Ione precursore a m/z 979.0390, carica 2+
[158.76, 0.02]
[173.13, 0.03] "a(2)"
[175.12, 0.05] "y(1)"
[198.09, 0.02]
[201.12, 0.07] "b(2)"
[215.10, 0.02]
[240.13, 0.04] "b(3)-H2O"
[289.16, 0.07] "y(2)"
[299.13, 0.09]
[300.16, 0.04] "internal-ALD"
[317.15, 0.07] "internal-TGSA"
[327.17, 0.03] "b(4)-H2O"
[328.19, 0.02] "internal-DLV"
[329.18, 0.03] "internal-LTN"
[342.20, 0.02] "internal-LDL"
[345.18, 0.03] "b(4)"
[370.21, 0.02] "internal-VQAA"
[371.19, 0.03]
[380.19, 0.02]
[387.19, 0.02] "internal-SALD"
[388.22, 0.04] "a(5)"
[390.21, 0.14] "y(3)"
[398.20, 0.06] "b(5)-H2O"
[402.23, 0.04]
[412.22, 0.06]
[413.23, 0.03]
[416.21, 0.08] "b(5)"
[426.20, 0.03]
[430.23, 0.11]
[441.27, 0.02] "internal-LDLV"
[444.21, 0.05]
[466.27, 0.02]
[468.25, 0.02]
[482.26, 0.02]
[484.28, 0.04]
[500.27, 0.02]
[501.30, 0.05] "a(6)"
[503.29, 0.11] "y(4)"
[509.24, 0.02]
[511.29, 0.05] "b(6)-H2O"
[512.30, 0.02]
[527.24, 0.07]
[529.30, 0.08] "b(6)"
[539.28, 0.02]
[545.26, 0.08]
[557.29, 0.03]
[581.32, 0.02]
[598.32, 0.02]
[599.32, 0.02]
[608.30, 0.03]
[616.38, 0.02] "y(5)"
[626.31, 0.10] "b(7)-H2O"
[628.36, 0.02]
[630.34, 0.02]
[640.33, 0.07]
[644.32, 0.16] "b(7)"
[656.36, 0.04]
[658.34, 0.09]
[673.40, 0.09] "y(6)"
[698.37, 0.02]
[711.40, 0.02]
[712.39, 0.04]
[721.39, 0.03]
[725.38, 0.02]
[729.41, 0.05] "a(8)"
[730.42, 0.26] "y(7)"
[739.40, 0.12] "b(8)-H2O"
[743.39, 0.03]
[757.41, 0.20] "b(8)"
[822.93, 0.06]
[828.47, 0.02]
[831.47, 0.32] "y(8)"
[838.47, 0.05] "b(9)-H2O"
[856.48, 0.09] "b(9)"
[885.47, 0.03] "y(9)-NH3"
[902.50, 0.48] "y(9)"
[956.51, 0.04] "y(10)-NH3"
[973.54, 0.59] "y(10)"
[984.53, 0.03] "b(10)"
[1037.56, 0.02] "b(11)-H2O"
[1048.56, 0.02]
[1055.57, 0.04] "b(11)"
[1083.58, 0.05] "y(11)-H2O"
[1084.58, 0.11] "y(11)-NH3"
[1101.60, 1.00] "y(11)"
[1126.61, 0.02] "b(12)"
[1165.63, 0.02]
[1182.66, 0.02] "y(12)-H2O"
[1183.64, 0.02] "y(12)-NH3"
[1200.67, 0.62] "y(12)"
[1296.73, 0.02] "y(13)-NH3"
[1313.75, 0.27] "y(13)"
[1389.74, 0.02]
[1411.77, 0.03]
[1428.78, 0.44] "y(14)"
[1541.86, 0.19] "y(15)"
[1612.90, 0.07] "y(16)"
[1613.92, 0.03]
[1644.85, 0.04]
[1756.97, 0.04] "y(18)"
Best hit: VTGSALDLVQAATGGLLTNR (confidence 0.99)
Mods: none | Elemental formula: C83H145N25O29 | Calculated monoisotopic mass: 1956.0640 Da | Bonds covered: 17 of 19 | Protein's organism: Paracoccus denitrificans | Neutral mass: 1956.063 Da

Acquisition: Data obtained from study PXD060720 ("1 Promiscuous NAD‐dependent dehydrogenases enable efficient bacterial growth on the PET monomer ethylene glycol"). Material from Paracoccus denitrificans SD1 was analysed. Conditions of this sample: material: cells. Proteins were digested with trypsin. Fragmentation was carried out by HCD, with Orbitrap Exploris 480 as the instrument.